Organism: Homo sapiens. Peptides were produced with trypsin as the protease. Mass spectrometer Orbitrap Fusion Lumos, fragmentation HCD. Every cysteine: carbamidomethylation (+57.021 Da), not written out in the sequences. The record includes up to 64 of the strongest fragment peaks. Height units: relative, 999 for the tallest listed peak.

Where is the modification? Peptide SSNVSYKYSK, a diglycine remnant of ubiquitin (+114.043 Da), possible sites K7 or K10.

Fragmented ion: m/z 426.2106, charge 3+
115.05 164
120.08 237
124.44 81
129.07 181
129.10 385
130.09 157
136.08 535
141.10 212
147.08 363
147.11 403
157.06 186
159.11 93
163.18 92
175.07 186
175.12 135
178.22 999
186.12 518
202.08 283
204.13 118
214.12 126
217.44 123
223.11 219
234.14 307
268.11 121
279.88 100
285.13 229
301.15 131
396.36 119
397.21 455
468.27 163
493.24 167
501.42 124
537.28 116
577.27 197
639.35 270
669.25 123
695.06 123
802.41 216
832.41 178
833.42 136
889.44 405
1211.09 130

The modification sits at K7, so the peptide is SSNVSYK(+114.04)YSK. K7 accounts for y1 at 147.11, y2 at 234.14 and y3 at 397.21, which K10 cannot do.

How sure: 99%
Peak annotations: {"y1-H2O": 129.10, "y1-NH3": 130.09, "immonium Y": 136.08, "a2": 147.08, "y1": 147.11, "b2-H2O": 157.06, "b2": 175.07, "y2": 234.14, "internal SNV": 301.15, "y3": 397.21, "internal SYK(+114.04)": 493.24, "y4": 639.35, "y5": 802.41, "y6": 889.44}